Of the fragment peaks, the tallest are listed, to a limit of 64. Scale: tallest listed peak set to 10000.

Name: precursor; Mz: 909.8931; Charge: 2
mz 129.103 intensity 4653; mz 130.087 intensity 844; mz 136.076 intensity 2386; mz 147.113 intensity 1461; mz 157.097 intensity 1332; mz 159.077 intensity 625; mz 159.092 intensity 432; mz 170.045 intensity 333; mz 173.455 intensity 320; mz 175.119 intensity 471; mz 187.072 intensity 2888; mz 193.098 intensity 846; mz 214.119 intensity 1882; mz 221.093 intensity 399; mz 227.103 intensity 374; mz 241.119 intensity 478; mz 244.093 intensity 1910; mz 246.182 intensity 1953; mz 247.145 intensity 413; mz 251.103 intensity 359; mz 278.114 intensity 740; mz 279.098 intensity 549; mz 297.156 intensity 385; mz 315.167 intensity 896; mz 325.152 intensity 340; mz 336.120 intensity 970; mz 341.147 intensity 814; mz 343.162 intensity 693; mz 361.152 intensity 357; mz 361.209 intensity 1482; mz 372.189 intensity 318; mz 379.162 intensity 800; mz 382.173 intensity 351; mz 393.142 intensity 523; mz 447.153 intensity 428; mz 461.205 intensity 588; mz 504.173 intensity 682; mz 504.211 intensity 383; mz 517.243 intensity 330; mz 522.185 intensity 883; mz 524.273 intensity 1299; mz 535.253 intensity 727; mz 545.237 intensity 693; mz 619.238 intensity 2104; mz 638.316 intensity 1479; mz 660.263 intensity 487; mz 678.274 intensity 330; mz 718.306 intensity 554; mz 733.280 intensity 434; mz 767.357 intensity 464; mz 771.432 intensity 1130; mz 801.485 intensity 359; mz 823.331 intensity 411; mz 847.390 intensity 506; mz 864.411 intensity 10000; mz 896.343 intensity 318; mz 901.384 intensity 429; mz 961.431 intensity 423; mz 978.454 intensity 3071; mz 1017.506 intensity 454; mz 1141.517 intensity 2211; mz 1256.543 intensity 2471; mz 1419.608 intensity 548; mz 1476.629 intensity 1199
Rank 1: GVGEGYDYNPENYDVK
Certainty: very high, 99%
Runners-up: nothing close
Error: -1.5 ppm | Backbone bonds with an ion: 14 of 15 | Measured neutral mass: 1817.772 Da
Ion assignments:
mz 129.103 intensity 4653 <a2>; mz 130.087 intensity 844 <y1-NH3>; mz 136.076 intensity 2386 <Imm-Y>; mz 147.113 intensity 1461 <y1>; mz 157.097 intensity 1332 <b2>; mz 159.077 intensity 625 <internal-GE-CO>; mz 159.092 intensity 432 <?>; mz 170.045 intensity 333 <?>; mz 173.455 intensity 320 <?>; mz 175.119 intensity 471 <?>; mz 187.072 intensity 2888 <internal-GE>; mz 193.098 intensity 846 <internal-GY-CO>; mz 214.119 intensity 1882 <b3>; mz 221.093 intensity 399 <internal-GY>; mz 227.103 intensity 374 <internal-PE>; mz 241.119 intensity 478 <?>; mz 244.093 intensity 1910 <internal-EN>; mz 246.182 intensity 1953 <y2>; mz 247.145 intensity 413 <?>; mz 251.103 intensity 359 <internal-YD-CO>; mz 278.114 intensity 740 <internal-YN>; mz 279.098 intensity 549 <internal-YD>; mz 297.156 intensity 385 <?>; mz 315.167 intensity 896 <a4>; mz 325.152 intensity 340 <b4-H2O>; mz 336.120 intensity 970 <internal-GYD>; mz 341.147 intensity 814 <internal-NPE>; mz 343.162 intensity 693 <b4>; mz 361.152 intensity 357 <?>; mz 361.209 intensity 1482 <y3>; mz 372.189 intensity 318 <?>; mz 379.162 intensity 800 <?>; mz 382.173 intensity 351 <b5-H2O>; mz 393.142 intensity 523 <internal-DYN>; mz 447.153 intensity 428 <?>; mz 461.205 intensity 588 <?>; mz 504.173 intensity 682 <?>; mz 504.211 intensity 383 <internal-YNPE>; mz 517.243 intensity 330 <?>; mz 522.185 intensity 883 <internal-ENYD>; mz 524.273 intensity 1299 <y4>; mz 535.253 intensity 727 <?>; mz 545.237 intensity 693 <b6-H2O>; mz 619.238 intensity 2104 <internal-PENYD>; mz 638.316 intensity 1479 <y5>; mz 660.263 intensity 487 <b7-H2O>; mz 678.274 intensity 330 <b7>; mz 718.306 intensity 554 <internal-PENYDV>; mz 733.280 intensity 434 <?>; mz 767.357 intensity 464 <y6>; mz 771.432 intensity 1130 <?>; mz 801.485 intensity 359 <?>; mz 823.331 intensity 411 <b8-H2O>; mz 847.390 intensity 506 <y7-NH3>; mz 864.411 intensity 10000 <y7>; mz 896.343 intensity 318 <?>; mz 901.384 intensity 429 <precursor-NH3++>; mz 961.431 intensity 423 <y8-NH3>; mz 978.454 intensity 3071 <y8>; mz 1017.506 intensity 454 <?>; mz 1141.517 intensity 2211 <y9>; mz 1256.543 intensity 2471 <y10>; mz 1419.608 intensity 548 <y11>; mz 1476.629 intensity 1199 <y12>

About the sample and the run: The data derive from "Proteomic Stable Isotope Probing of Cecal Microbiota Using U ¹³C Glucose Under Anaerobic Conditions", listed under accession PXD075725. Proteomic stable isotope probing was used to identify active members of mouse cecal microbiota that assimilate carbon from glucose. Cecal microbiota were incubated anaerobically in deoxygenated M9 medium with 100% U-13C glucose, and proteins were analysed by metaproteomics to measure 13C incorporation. Sample conditions: organism: mouse cecal microbiota; treatment: 100% U-13C glucose labelling; medium: deoxygenated M9 medium with 0.3 g/L sodium thioglycolate; setting: anaerobic incubation. Digested with trypsin. Tandem mass spectra were obtained on Orbitrap Fusion Lumos by means of HCD fragmentation.